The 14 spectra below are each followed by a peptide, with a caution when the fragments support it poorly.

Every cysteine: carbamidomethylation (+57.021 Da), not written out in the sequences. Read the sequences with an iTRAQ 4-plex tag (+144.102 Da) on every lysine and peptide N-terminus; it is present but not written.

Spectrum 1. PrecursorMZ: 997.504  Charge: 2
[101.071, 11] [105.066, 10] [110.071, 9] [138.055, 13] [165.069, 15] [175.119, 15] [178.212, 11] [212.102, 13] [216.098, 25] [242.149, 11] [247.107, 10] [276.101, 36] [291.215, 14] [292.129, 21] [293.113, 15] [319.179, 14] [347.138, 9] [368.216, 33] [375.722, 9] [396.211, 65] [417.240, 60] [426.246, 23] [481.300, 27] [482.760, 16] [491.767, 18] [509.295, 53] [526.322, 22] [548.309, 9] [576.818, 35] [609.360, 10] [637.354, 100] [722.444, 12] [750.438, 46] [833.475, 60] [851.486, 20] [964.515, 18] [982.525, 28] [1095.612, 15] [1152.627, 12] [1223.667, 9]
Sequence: GGHLQLTMLGAM(ox)QVSQY
ID confidence: 0.99
Fragment matches:
396.211 → b3
509.295 → b4
637.354 → b5
750.438 → b6
851.486 → b7
982.525 → b8
491.767 → b8 2+
1095.612 → b9
548.309 → b9 2+
1152.627 → b10
576.818 → b10 2+
1223.667 → b11
292.129 → y2-H2O
293.113 → y2-NH3
833.475 → b7-H2O
964.515 → b8-H2O
482.760 → b8-H2O 2+
368.216 → a3
481.300 → a4
609.360 → a5
722.444 → a6
216.098 → int. SQ
242.149 → int. LQ
276.101 → int. M(ox)Q
347.138 → int. AM(ox)Q
101.071 → immonium Q
110.071 → immonium H

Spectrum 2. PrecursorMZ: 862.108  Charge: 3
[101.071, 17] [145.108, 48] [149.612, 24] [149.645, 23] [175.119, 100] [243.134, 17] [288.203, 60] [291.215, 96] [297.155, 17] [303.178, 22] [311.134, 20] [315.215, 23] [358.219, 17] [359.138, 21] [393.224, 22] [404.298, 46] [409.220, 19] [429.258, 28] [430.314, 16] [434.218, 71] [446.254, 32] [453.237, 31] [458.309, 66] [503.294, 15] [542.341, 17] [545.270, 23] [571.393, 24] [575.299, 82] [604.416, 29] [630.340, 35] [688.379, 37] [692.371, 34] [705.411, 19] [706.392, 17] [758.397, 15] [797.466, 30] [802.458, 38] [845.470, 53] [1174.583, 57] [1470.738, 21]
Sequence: SAMPVQQARPAQPQEQPFVSSR as its M+1 isotope
ID confidence: 0.60
Runners-up: SAMPVQQ(deam)ARPAQPQEQPFVSSR (prob. 0.25)
A deamidated peptide is hard to tell from a heavier isotope of the unmodified one.
Fragment matches, taking the likeliest candidate:
175.119 → y1
692.371 → y6
1174.583 → y10
1470.738 → y13
303.178 → b2
434.218 → b3
630.340 → b5
758.397 → b6
297.155 → int. PAQ
101.071 → immonium Q
145.108 → whole tag

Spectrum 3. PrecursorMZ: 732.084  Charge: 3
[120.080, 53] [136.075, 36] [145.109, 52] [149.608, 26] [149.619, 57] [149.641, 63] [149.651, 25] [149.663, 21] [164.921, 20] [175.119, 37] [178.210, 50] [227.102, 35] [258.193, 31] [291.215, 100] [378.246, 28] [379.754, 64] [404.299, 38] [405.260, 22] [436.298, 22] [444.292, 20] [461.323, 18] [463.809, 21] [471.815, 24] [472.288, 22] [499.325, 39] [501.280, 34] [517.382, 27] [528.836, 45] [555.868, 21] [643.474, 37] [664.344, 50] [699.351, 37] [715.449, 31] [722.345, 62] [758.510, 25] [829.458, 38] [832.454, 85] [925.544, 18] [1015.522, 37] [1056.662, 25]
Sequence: KILDIANM(ox)LGLSNTVMR as its M+1 isotope
ID confidence: 0.60
Runners-up: KILDIANMLGLSNTVM(ox)R as its M+1 isotope (prob. 0.25)
Positional isomers that this scan does not fully resolve.
Fragment matches, taking the likeliest candidate:
175.119 → y1
643.474 → b3
379.754 → b4 2+
436.298 → b5 2+
471.815 → b6 2+
1056.662 → b7
528.836 → b7 2+
145.109 → whole tag

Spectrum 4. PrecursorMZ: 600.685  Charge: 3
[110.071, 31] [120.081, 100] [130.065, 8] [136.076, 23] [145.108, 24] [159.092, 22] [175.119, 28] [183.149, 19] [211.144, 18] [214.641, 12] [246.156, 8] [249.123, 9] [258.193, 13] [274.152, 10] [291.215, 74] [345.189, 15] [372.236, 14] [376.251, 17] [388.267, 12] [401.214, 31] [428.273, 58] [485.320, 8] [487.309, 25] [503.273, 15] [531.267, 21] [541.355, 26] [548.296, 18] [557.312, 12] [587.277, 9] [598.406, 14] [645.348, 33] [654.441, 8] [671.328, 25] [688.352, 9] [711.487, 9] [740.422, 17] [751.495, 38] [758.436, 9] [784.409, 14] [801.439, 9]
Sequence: EAWRIFTPLLHK as its M+1 isotope
ID confidence: 0.90
Fragment matches:
291.215 → y1
428.273 → y2
214.641 → y2 2+
541.355 → y3
654.441 → y4
751.495 → y5
376.251 → y5 2+
274.152 → b1
345.189 → b2
531.267 → b3
246.156 → a1
503.273 → a3
183.149 → int. PL-CO
211.144 → int. PL
249.123 → int. FT
110.071 → immonium H
120.081 → immonium F
159.092 → immonium W
145.108 → whole tag

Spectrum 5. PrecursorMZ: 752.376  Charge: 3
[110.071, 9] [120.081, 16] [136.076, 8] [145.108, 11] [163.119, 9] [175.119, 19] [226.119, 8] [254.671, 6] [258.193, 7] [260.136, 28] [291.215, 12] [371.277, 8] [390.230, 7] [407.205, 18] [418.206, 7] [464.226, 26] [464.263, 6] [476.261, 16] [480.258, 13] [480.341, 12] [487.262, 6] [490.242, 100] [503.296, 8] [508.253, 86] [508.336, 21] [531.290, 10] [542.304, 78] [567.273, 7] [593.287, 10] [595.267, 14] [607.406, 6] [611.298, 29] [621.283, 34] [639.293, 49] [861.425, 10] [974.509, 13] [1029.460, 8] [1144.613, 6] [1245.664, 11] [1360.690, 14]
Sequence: ILHVN(deam)GFNGEGGEEDPQAAR
ID confidence: 0.40
Runners-up: ILHVNGFNGEGGEEDPQAAR as its M+1 isotope (prob. 0.30)
A deamidated peptide is hard to tell from a heavier isotope of the unmodified one.
Fragment matches, taking the likeliest candidate:
175.119 → y1
542.304 → y5
1029.460 → y10
258.193 → b1
371.277 → b2
508.336 → b3
254.671 → b3 2+
607.406 → b4
390.230 → b6 2+
480.341 → a3
110.071 → immonium H
120.081 → immonium F
145.108 → whole tag

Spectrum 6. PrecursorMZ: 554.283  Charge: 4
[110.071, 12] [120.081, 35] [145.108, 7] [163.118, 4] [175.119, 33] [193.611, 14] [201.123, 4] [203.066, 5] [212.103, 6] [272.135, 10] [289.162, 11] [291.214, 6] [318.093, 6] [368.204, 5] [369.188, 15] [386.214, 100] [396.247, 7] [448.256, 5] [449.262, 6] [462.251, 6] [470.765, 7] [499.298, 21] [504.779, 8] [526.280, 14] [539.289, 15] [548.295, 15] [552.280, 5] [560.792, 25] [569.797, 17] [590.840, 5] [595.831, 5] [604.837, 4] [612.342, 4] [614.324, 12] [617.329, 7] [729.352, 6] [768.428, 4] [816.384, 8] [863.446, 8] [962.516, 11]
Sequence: HR(cit)FLSHQSIFSDDLPNR
ID confidence: 0.65
Fragment matches:
175.119 → y1
289.162 → y2
386.214 → y3
193.611 → y3 2+
499.298 → y4
614.324 → y5
729.352 → y6
816.384 → y7
462.251 → b6 2+
526.280 → b7 2+
569.797 → b8 2+
272.135 → y2-NH3
368.204 → y3-H2O
369.188 → y3-NH3
768.428 → b5-H2O
560.792 → b8-H2O 2+
617.329 → b9-H2O 2+
201.123 → int. LS
203.066 → int. SD
212.103 → int. PN
318.093 → int. SDD
110.071 → immonium H
120.081 → immonium F
145.108 → whole tag

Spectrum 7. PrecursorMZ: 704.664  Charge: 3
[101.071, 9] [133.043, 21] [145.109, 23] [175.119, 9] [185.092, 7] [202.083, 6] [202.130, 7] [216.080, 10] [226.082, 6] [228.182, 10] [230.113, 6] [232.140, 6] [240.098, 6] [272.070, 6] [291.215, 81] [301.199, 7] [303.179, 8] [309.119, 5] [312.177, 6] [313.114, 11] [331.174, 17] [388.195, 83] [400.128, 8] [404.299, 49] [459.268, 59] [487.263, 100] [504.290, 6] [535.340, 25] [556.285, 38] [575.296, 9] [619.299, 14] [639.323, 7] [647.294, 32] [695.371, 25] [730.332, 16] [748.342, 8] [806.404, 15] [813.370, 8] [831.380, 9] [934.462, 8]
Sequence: GEGVCTTQN(-nh3)SQQCMLK
ID confidence: 0.30
Runners-up: GEGVCTTQ(-nh3)NSQQCMLK (prob. 0.15); GEGVCTTQNSQQ(-nh3)CMLK (prob. 0.15); GEGVCTTQNSQ(-nh3)QCMLK (prob. 0.15)
Positional isomers that this scan does not fully resolve.
Fragment matches, taking the likeliest candidate:
291.215 → y1
404.299 → y2
535.340 → y3
695.371 → y4
813.370 → y12 2+
202.130 → b1
331.174 → b2
388.195 → b3
487.263 → b4
647.294 → b5
748.342 → b6
806.404 → y5-NH3
934.462 → y6-NH3
730.332 → b6-H2O
831.380 → b7-H2O
303.179 → a2
459.268 → a4
619.299 → a5
226.082 → int. QN(-nh3)
230.113 → int. TQ
313.114 → int. QN(-nh3)S
101.071 → immonium Q
133.043 → immonium C(cam)
145.109 → whole tag

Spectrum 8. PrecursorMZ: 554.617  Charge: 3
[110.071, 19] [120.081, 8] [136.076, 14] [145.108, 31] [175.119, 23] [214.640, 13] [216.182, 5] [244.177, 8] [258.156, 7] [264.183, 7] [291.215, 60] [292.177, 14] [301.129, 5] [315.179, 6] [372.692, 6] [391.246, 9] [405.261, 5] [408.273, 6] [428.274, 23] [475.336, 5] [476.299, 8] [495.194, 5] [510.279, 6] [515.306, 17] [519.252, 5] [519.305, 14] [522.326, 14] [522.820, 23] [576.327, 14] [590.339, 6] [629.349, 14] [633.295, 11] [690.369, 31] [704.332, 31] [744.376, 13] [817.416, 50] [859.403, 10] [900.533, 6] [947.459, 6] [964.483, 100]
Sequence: VFQGNLDN(deam)NSHK
ID confidence: 0.90
Fragment matches:
291.215 → y1
428.274 → y2
214.640 → y2 2+
515.306 → y3
258.156 → y3 2+
629.349 → y4
315.179 → y4 2+
744.376 → y5
372.692 → y5 2+
859.403 → y6
244.177 → b1
391.246 → b2
519.305 → b3
576.327 → b4
690.369 → b5
216.182 → a1
110.071 → immonium H
120.081 → immonium F
145.108 → whole tag

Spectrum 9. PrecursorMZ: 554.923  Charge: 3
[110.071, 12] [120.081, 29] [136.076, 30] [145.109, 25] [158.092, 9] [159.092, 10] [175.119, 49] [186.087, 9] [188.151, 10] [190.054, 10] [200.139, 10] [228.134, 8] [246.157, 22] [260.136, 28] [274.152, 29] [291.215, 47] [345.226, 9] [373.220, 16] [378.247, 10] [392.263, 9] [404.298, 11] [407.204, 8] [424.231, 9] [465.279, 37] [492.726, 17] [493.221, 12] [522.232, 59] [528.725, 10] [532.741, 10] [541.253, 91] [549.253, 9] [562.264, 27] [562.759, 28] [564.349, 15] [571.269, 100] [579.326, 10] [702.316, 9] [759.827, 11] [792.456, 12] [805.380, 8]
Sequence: DFDPAINEYLQR + a calcium ion in place of two protons (+37.947 Da) (site open)
ID confidence: 0.40
Fragment matches:
175.119 → y1
579.326 → y4
571.269 → y9 2+
702.316 → y11 2+
260.136 → b1
407.204 → b2
522.232 → b3
158.092 → y1-NH3
562.264 → y9-H2O 2+
562.759 → y9-NH3 2+
549.253 → parent-NH3 3+
200.139 → int. IN-CO
228.134 → int. IN
120.081 → immonium F
136.076 → immonium Y
145.109 → whole tag

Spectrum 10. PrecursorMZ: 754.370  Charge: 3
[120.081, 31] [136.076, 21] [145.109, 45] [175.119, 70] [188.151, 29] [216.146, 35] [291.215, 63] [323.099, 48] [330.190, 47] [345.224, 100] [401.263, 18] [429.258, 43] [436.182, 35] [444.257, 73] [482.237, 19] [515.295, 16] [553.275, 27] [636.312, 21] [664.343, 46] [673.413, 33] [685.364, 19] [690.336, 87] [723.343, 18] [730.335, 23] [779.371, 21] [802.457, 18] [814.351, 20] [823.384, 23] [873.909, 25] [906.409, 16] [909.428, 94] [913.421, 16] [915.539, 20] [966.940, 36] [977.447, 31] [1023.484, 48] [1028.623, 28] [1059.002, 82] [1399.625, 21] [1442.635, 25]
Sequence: no peptide assigned

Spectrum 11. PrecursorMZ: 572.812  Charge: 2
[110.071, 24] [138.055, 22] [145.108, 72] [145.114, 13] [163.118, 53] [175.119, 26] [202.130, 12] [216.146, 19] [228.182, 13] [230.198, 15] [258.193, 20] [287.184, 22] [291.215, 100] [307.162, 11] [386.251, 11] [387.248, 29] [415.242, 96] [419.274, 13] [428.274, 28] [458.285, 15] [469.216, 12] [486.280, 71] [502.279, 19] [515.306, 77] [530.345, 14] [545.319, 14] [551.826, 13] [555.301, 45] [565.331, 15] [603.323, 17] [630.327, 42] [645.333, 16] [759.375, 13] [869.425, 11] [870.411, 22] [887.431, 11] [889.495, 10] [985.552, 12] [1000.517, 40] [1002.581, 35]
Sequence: IQEN(deam)SHK
ID confidence: 0.95
Fragment matches:
291.215 → y1
428.274 → y2
515.306 → y3
759.375 → y5
887.431 → y6
258.193 → b1
386.251 → b2
630.327 → b4
869.425 → y6-H2O
870.411 → y6-NH3
230.198 → a1
110.071 → immonium H
145.108 → whole tag

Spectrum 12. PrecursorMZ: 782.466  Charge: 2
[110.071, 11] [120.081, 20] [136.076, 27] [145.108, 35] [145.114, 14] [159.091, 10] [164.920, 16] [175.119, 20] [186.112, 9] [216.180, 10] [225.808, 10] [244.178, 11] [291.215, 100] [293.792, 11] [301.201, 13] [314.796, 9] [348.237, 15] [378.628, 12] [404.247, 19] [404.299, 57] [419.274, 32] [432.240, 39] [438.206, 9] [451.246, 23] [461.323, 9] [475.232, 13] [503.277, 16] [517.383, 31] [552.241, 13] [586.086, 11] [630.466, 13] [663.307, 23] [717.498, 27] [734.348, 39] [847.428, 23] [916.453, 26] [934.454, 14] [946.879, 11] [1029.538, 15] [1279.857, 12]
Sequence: VGMACAISILLK
ID confidence: 0.99
Fragment matches:
291.215 → y1
404.299 → y2
517.383 → y3
630.466 → y4
717.498 → y5
244.178 → b1
301.201 → b2
432.240 → b3
503.277 → b4
663.307 → b5
734.348 → b6
847.428 → b7
934.454 → b8
916.453 → b8-H2O
1029.538 → b9-H2O
216.180 → a1
404.247 → a3
145.108 → whole tag

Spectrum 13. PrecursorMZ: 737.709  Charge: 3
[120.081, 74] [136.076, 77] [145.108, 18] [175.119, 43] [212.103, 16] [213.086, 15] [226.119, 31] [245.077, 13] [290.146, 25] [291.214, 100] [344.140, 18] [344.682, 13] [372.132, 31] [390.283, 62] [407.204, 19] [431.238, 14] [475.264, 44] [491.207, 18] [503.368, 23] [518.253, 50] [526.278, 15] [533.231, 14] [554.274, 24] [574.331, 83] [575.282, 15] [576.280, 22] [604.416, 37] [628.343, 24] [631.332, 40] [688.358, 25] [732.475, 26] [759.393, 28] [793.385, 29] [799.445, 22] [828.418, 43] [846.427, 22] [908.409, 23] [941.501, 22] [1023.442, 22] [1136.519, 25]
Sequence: TTQVPQYILDDFIQN(deam)DR
ID confidence: 0.90
Runners-up: TTQVPQYILDDFIQ(deam)NDR (prob. 0.05)
Positional isomers that this scan does not fully resolve.
Fragment matches, taking the likeliest candidate:
175.119 → y1
290.146 → y2
533.231 → y4
793.385 → y6
908.409 → y7
1023.442 → y8
1136.519 → y9
475.264 → b3
574.331 → b4
799.445 → b6
120.081 → immonium F
136.076 → immonium Y
145.108 → whole tag

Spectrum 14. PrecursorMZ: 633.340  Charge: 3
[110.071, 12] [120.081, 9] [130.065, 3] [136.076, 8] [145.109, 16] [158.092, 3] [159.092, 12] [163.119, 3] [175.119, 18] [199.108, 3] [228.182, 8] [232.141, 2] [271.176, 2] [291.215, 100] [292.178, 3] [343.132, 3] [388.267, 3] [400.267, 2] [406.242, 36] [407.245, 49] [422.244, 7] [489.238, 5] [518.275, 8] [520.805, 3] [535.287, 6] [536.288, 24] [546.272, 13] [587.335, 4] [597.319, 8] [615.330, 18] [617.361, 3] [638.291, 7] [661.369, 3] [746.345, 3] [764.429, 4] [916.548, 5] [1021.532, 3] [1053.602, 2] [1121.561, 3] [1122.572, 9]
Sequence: TAN(deam)EQGVHSLEVLVTR
ID confidence: 0.55
Fragment matches:
175.119 → y1
916.548 → y8
1053.602 → y9
746.345 → b6
158.092 → y1-NH3
110.071 → immonium H
145.109 → whole tag

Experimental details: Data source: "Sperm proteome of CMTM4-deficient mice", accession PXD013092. Sample from Mus musculus. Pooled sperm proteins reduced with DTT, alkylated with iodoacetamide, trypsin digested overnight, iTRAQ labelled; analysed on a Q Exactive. The sample: material: sperm; itraq mix: Cmtm4 knockout and wild type. Digested with trypsin. These spectra were measured on Q Exactive.